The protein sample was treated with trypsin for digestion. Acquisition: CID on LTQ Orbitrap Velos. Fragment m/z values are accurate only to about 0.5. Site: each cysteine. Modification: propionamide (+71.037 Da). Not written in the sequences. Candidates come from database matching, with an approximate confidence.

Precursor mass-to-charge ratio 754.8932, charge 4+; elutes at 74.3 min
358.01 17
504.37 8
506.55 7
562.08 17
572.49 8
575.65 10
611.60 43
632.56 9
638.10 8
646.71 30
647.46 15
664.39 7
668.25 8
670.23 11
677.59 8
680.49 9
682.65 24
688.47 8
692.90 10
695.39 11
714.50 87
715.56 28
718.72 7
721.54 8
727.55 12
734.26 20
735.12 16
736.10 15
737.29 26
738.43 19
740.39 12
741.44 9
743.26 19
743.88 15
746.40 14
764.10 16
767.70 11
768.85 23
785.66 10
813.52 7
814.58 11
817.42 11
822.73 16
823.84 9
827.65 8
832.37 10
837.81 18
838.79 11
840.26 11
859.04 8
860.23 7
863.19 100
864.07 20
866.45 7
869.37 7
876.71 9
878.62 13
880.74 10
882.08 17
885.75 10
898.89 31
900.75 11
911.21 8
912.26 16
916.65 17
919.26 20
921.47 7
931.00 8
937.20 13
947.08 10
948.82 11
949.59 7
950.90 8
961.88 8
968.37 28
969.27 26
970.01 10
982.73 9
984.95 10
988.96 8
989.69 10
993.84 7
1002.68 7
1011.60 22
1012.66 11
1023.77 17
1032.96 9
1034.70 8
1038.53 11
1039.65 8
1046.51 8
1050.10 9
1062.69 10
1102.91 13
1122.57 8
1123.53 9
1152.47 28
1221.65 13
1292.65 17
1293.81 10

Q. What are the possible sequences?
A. AFVFGKEDLDVAPIDITEDQVPLEISR (99%)

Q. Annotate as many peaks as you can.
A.
b11^2: 611.60
b12^2: 646.71
b13^2: 695.39
y6: 714.50
y6+i: 715.56
y7: 813.52
y14^2: 814.58
y15^2: 863.19
y16^2: 898.89
b17^2: 916.65
b19^2 or y9-H2O: 1038.53
b10: 1122.57
b11: 1221.65
b12: 1292.65
b12+i: 1293.81